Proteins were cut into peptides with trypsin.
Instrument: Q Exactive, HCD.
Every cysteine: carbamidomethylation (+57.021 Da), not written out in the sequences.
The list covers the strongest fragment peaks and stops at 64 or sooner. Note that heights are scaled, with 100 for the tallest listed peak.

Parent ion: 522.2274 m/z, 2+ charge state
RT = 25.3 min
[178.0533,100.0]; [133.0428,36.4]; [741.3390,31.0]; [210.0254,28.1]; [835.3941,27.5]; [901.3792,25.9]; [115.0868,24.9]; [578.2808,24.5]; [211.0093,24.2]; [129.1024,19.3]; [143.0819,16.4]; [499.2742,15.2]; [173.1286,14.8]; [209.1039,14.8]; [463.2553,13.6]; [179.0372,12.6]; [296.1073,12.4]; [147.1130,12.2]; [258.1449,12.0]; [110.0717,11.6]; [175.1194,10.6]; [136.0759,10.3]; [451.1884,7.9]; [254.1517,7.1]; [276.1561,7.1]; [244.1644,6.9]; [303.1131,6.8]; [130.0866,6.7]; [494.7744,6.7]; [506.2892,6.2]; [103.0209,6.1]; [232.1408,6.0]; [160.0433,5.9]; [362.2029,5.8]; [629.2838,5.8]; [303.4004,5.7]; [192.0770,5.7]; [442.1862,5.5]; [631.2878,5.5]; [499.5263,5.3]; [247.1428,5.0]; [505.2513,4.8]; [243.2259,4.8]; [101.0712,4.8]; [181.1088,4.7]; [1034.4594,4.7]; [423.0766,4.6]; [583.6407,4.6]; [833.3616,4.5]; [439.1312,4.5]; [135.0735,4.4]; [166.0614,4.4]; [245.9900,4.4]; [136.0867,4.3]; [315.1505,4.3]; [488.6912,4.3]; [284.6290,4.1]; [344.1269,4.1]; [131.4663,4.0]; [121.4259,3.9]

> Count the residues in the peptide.
It has 9 residues.

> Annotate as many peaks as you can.
101.0712	imm Q
115.0868	a2
129.1024	y1-H2O
130.0866	y1-NH3
133.0428	imm C(cam)
136.0759	imm Y
143.0819	b2
147.1130	y1
258.1449	y2-NH3
303.1131	b3
362.2029	y3
439.1312	int CYD
442.1862	y7-H2O++
451.1884	y7++
463.2553	y4
578.2808	y5
741.3390	y6
901.3792	y7

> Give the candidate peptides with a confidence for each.
1. AACYDTSQK, probability 0.99

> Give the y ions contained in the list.
y1, y3, y4, y5, y6 and y7.

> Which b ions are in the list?
b2 and b3.

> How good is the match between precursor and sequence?
theoretical_mz=522.2268; error=+1.2 ppm.

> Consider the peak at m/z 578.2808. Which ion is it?
The ion y5 accounts for m/z 578.2808: the last 5 residues (DTSQK), charge 1+.